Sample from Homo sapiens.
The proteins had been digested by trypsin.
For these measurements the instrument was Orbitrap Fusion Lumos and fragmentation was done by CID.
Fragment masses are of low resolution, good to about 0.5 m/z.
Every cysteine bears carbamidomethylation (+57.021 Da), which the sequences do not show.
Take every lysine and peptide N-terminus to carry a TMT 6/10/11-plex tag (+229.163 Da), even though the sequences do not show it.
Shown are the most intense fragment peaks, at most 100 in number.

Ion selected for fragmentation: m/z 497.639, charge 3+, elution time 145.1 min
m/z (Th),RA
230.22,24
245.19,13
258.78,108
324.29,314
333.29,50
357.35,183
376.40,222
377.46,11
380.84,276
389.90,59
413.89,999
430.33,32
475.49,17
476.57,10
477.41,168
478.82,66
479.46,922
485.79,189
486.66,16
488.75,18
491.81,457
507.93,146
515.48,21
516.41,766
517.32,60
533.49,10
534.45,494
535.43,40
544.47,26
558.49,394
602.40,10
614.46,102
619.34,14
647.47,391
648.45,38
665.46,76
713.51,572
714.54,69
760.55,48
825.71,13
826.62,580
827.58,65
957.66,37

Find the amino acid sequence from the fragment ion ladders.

From precursor m/z 497.639 and charge 3+, the neutral mass comes to 1489.895 Da.

y series, read from the C-terminus, beginning at water plus a proton (19.018):
y1 376.40: +357.38 = K(+229.16)
y2 477.41: +101.01 = T
y3 534.45: +57.04 = G
y4 665.46: +131.01 = M
Delta mass, final y ion to intact peptide (MH+): 825.44 = an unassigned stretch

From a start of one proton (1.007), the b ions read from the N-terminal end:
b2 430.33: +429.32 = maybe A + E, or L/I + S, or T + V, after taking off the terminal +229.16; order not shown
b4 614.46: +184.13 = maybe A + L/I, or P + S; order not shown
b5 713.51: +99.05 = V
b6 826.62: +113.11 = L/I
b7 957.66: +131.04 = M
(MH+ - H2O) less the final b ion: 515.23 = an unassigned stretch

These steps get as far as [429.32 Da][184.13 Da]VLMGTK, leaving the gaps open. L stands for leucine or isoleucine, which have the same mass.

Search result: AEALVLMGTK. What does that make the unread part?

(tmt)-AE weighs 429.243, for the gap of 429.32.
AL weighs 184.121, for the gap of 184.13.
Peptide mass: 1489.894 Da (calculated).

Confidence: confident
Peaks accounted for: y3-H2O++ (258.78) | y4++ (333.29) | b5++ (357.35) | y1 (376.40) | y1 M+1 (377.46) | y5-H2O++ (380.84) | y5++ (389.90) | b6++ (413.89) | b2 (430.33) | y2 (477.41) | b7++ (479.46) | precursor-H2O+++ (491.81) | b8++ (507.93) | y3-H2O (516.41) | y3-H2O M+1 (517.32) | y3 (534.45) | y3 M+1 (535.43) | b9++ (558.49) | b4 (614.46) | y4-H2O (647.47) | y4 (665.46) | b5 (713.51) | b5 M+1 (714.54) | y5-H2O (760.55) | b6 (826.62) | b6 M+1 (827.58) | b7 (957.66)